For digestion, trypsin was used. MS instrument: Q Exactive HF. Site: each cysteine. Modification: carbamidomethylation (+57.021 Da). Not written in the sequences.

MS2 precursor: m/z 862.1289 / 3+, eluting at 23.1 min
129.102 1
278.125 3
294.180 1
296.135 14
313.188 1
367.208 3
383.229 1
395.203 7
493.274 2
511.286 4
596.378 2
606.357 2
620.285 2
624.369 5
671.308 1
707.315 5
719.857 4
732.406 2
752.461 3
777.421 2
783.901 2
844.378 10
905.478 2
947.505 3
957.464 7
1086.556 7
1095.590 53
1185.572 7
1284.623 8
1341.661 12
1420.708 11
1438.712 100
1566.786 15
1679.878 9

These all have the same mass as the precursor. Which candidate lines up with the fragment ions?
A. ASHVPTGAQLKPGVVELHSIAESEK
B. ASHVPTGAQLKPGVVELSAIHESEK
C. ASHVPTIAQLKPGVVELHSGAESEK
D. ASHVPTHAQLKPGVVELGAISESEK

Selected: C, ASHVPTIAQLKPGVVELHSGAESEK. Totals of matched b and y ions: 3 for A, 3 for B, 17 for C and 3 for D.

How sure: 99%
Peak annotations: 129.102 (y1-H2O) | 278.125 (b3-H2O) | 296.135 (b3) | 313.188 (internal IAQ) | 367.208 (a4) | 383.229 (internal PTIA) | 395.203 (b4) | 511.286 (internal PTIAQ) | 620.285 (y6) | 624.369 (internal PTIAQL) | 707.315 (y7) | 719.857 (y14^2+) | 777.421 (b8) | 783.901 (y15^2+) | 844.378 (y8) | 905.478 (b9) | 957.464 (y9) | 1095.590 (y21^2+) | 1185.572 (y11) | 1284.623 (y12) | 1341.661 (y13) | 1420.708 (y14-H2O) | 1438.712 (y14) | 1566.786 (y15) | 1679.878 (y16)